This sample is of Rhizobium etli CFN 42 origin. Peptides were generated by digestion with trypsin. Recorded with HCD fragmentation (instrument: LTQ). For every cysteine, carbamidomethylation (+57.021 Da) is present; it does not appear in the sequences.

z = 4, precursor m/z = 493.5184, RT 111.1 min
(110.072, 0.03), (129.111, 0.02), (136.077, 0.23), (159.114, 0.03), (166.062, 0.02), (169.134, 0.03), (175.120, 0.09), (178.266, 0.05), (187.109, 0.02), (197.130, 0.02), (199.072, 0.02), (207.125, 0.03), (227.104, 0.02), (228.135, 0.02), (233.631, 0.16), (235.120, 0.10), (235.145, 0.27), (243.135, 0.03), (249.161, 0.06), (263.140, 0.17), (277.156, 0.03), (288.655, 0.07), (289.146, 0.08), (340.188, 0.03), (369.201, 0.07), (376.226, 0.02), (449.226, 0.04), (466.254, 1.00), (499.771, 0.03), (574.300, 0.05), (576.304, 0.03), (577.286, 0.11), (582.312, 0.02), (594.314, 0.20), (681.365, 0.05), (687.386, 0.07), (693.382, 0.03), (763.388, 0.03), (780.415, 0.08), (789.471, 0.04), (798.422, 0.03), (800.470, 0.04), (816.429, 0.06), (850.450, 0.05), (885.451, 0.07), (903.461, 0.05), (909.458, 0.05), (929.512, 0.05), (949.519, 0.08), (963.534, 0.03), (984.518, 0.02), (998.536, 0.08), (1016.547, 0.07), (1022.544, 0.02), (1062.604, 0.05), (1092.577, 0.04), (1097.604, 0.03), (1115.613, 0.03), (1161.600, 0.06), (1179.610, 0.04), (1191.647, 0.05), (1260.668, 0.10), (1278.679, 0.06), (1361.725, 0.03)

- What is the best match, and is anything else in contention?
  * VYLPHPEILESVQPGHR (99%)

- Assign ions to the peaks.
  imm H = 110.072 | imm Y = 136.077 | internal-SV-CO = 159.114 | y1 = 175.120 | internal-SV = 187.109 | internal-PH-CO = 207.125 | internal-PE = 227.104 | internal-VQ = 228.135 | y4++ = 233.631 | internal-PH = 235.120 | a2 = 235.145 | internal-EI = 243.135 | internal-YL-CO = 249.161 | b2 = 263.140 | internal-YL = 277.156 | y5-NH3++ = 289.146 | internal-PEI = 340.188 | y3 = 369.201 | b3 = 376.226 | y4-NH3 = 449.226 | y4 = 466.254 | internal-PHPEI = 574.300 | y5-NH3 = 577.286 | internal-PEILE = 582.312 | y5 = 594.314 | y12++ = 681.365 | internal-PHPEIL = 687.386 | y6 = 693.382 | y7-NH3 = 763.388 | y7 = 780.415 | y14++ = 798.422 | y8 = 909.458 | b8 = 949.519 | y9 = 1022.544 | b9 = 1062.604 | b10 = 1191.647 | b11-H2O = 1260.668 | b11 = 1278.679 | y12 = 1361.725